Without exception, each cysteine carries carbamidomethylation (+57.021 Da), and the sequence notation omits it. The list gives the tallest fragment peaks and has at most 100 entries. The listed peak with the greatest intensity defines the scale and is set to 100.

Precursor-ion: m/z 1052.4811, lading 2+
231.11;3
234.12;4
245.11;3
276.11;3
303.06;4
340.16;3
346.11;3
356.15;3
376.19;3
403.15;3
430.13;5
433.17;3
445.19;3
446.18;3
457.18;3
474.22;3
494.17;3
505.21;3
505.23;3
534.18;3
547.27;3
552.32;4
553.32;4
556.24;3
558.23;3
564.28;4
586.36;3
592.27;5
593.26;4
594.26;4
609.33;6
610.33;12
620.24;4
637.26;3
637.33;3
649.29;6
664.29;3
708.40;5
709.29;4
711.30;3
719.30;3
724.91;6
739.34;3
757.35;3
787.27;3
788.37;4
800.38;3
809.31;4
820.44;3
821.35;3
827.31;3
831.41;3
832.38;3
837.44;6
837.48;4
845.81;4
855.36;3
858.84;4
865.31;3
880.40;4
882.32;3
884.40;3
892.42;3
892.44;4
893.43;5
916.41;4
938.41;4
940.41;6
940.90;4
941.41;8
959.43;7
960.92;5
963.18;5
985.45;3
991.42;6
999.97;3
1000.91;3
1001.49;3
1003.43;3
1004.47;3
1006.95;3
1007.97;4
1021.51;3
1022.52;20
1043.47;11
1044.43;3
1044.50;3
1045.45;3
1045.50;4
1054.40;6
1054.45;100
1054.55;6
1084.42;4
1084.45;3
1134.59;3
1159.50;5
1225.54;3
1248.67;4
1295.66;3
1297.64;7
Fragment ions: 552.32: y(4) | 609.33: y(5) | 708.40: y(6) | 837.44: y(7) | 1022.52: y(9) | 1295.66: y(11) | 959.43: y(16)++ | 445.19: b(4) | 592.27: b(5) | 649.29: b(6) | 809.31: b(7) | 1043.47: precursor-H2O++
Shortlist:
1. VSEEFGCCLGQEVGYTIR, 99%
Calculated mass: 2102.9401 Da
Error: +3.6 ppm
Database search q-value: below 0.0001
From protein: ATP-dependent RNA helicase DHX8 (DHX8, Q14562)
Location: 630-647
Taxon: Homo sapiens

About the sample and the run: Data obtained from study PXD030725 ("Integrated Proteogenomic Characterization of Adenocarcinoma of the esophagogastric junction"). The sample was prepared from Homo sapiens. Sample conditions: material: esophagogastric junction tissue. Digest: trypsin. For these measurements the instrument was autoflex.